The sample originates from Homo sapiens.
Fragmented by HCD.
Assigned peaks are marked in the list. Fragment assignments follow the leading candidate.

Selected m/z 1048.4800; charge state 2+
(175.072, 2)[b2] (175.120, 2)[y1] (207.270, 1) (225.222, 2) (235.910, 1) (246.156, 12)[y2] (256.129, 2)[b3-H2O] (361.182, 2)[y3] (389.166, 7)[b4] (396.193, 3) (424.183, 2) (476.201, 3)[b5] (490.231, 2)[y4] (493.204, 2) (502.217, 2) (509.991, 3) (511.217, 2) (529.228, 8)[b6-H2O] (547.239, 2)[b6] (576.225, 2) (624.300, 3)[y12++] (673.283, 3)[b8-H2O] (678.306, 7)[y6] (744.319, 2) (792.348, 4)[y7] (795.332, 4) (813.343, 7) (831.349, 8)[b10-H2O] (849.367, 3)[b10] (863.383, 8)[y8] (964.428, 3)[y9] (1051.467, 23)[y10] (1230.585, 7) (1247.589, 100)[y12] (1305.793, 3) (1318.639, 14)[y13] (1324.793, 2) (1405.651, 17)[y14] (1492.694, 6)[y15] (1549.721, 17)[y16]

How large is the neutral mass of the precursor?
2094.945 Da, which is the difference m/z − 1.00728 multiplied by 2.

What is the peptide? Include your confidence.
SSVN[Deamidated]SAGSSAPVSTANSTEDAR (0.99)

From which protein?
Raftlin (RFTN1, Q14699), residues 167 to 188.